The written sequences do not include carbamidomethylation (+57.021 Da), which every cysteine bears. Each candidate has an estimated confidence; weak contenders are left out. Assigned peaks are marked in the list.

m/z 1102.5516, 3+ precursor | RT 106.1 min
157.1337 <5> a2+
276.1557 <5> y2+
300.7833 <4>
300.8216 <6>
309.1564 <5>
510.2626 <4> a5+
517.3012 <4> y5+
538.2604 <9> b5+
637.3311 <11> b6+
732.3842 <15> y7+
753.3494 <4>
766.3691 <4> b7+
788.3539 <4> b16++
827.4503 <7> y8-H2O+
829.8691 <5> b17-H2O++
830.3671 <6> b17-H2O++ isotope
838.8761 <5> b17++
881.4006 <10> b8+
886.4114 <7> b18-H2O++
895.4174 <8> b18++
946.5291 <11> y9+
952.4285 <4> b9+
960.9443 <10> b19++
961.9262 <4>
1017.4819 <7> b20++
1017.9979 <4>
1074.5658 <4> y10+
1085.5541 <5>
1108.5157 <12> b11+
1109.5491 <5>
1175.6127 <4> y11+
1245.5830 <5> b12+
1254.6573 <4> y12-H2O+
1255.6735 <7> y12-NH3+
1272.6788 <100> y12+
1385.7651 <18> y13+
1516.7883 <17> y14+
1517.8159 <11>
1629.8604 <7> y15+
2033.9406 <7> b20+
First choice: AISEHVEDAGVHSGDATLMLPTQTISQGAIEK
Probability correct: 99%
Other possibilities: none close
Mods: none
Mass error: +2.6 ppm
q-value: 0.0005
Protein: Carbamoyl-phosphate synthase [ammonia], mitochondrial (Cps1, P07756)
Residues: 1191-1222
Species: Rattus norvegicus
Neutral mass: 3304.633 Da
Cleavage: one end was not made by the enzyme
Order not fixed by the main ion series: A1-H5, G10-V11, S13-A16, T24-I25, S26-Q27, G28-I30, E31-K32

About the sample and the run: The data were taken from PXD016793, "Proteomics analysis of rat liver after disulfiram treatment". Sample source (organism): Rattus norvegicus. Sample conditions: strain: Sprague-Dawley; material: liver; treatment: disulfiram; dose: 100 mg/kg body weight; medium: standard diet; time: 12 weeks. Cleavage enzyme: trypsin. MS2 spectra: HCD, acquired on Q Exactive.